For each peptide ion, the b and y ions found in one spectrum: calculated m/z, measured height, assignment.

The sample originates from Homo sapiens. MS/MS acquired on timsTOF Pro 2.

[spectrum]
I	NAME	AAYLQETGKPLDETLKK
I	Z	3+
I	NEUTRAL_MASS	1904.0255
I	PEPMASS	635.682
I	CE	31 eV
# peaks
275.208;300 <y2>
306.145;999 <b3>
367.208;333 <y6 2+>
388.292;133 <y3>
419.229;273 <b4>
472.277;500 <y8 2+>
489.340;80 <y4>
530.277;360 <b10 2+>
536.324;80 <y9 2+>
564.835;293 <y10 2+>
615.359;153 <y11 2+>
618.382;366 <y5>
644.333;346 <b12 2+>
679.880;559 <y12 2+>
733.409;173 <y6>
743.909;286 <y13 2+>
759.378;246 <b14 2+>
800.451;519 <y14 2+>
834.399;360 <b8>
881.983;626 <y15 2+>
917.501;160 <y16 2+>
943.546;646 <y8>
1071.641;233 <y9>
1128.662;146 <y10>
1172.631;67 <b11>
1229.710;260 <y11>
1358.753;67 <y12>

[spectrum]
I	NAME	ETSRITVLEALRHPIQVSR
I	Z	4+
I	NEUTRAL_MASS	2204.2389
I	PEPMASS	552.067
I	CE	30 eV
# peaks
231.098;495 <b2>
262.151;413 <y2>
318.130;206 <b3>
350.211;206 <y6 2+>
361.219;231 <y3>
474.231;462 <b4>
489.278;471 <y4>
496.791;264 <y8 2+>
553.333;685 <y9 2+>
587.315;726 <b5>
588.852;561 <y10 2+>
602.362;182 <y5>
653.373;999 <y11 2+>
685.394;388 <b12 2+>
688.362;297 <b6>
699.415;421 <y6>
709.915;595 <y12 2+>
753.923;91 <b13 2+>
759.449;83 <y13 2+>
787.431;570 <b7>
836.474;165 <y7>
992.575;248 <y8>
1029.557;380 <b9>
1213.679;83 <b11>

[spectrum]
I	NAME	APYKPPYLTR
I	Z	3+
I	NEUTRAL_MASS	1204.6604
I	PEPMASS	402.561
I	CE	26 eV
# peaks
325.187;540 <y5 2+>
373.713;866 <y6 2+>
389.251;438 <y3>
437.761;999 <y7 2+>
552.314;714 <y4>
557.308;469 <b5>
649.367;428 <y5>
746.420;703 <y6>
874.515;214 <y7>

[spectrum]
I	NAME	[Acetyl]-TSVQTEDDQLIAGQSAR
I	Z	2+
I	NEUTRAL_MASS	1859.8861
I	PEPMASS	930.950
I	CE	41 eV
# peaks
246.156;311 <y2>
333.188;376 <y3>
461.247;324 <y4>
518.268;947 <y5>
589.305;428 <y6>
702.389;389 <y7>
815.473;999 <y8>
943.532;869 <y9>
1058.559;298 <y10>
1173.586;298 <y11>
1302.628;363 <y12>
1403.676;130 <y13>

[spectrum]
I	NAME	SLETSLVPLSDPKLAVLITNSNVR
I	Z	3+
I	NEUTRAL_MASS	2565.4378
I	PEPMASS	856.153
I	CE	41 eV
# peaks
388.230;601 <y3>
431.214;407 <b4>
475.262;342 <y4>
518.246;527 <b5>
589.305;314 <y5>
631.330;130 <b6>
690.353;194 <y6>
712.933;333 <y13 2+>
730.398;92 <b7>
776.435;213 <b15 2+>
803.437;342 <y7>
813.962;462 <y15 2+>
870.504;231 <y16 2+>
916.521;204 <y8>
919.031;999 <y17 2+>
968.565;684 <y18 2+>
1015.589;204 <y9>
1025.107;102 <y19 2+>
1068.623;481 <y20 2+>
1086.627;102 <y10>
1119.147;222 <y21 2+>
1183.668;324 <y22 2+>
1199.711;92 <y11>
1424.858;194 <y13>

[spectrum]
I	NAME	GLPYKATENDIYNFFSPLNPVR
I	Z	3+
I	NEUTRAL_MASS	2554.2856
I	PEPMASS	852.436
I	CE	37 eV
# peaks
268.166;859 <b3>
348.214;549 <y6 2+>
371.240;324 <y3>
391.730;295 <y7 2+>
485.283;338 <y4>
538.798;436 <y9 2+>
545.264;591 <b10 2+>
598.367;563 <y5>
630.361;141 <b6>
677.351;295 <y11 2+>
695.420;295 <y6>
731.409;141 <b7>
782.452;929 <y7>
813.894;324 <b14 2+>
929.520;971 <y8>
1076.589;535 <y9>
1190.632;999 <y10>
1202.605;633 <b11>
1353.695;281 <y11>
1479.711;183 <b13>

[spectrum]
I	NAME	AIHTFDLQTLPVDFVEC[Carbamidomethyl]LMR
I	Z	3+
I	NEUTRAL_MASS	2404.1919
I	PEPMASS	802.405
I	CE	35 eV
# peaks
306.159;264 <y2>
322.187;393 <b3>
399.711;264 <b7 2+>
404.196;135 <y6 2+>
419.243;146 <y3>
423.235;168 <b4>
463.740;752 <b8 2+>
514.264;701 <b9 2+>
570.303;258 <b5>
570.806;500 <b10 2+>
579.274;236 <y4>
584.778;258 <y9 2+>
633.305;719 <y10 2+>
685.330;354 <b6>
689.846;337 <y11 2+>
708.317;62 <y5>
798.414;348 <b7>
804.400;219 <y13 2+>
807.385;118 <y6>
926.473;253 <b8>
954.454;123 <y7>
1027.521;354 <b9>
1050.527;331 <b18 2+>
1069.480;253 <y8>
1140.605;309 <b10>
1168.549;56 <y9>
1265.602;999 <y10>
1378.686;118 <y11>
1479.733;236 <y12>

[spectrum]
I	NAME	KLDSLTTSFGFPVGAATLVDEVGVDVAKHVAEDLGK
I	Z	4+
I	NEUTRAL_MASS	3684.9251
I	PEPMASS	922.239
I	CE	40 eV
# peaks
317.218;270 <y3>
357.213;247 <b3>
432.245;999 <y4>
525.777;552 <b10 2+>
557.329;294 <b5>
583.830;270 <y11 2+>
599.311;353 <b11 2+>
632.325;729 <y6>
647.838;306 <b12 2+>
658.377;529 <b6>
719.388;540 <y14 2+>
731.393;235 <y7>
759.425;129 <b7>
833.444;329 <y16 2+>
846.457;294 <b8>
890.957;694 <y17 2+>
940.492;458 <y18 2+>
993.525;129 <b9>
997.034;306 <y19 2+>
1011.033;470 <b20 2+>
1047.557;317 <y20 2+>
1050.547;482 <b10>
1083.076;494 <y21 2+>
1118.595;129 <y22 2+>
1147.105;435 <y23 2+>
1166.653;306 <y11>
1197.615;552 <b11>
1245.166;364 <y25 2+>
1281.680;435 <y12>
1345.700;317 <b27 2+>
1347.211;294 <y27 2+>
1393.736;118 <b13>
1592.832;482 <b16>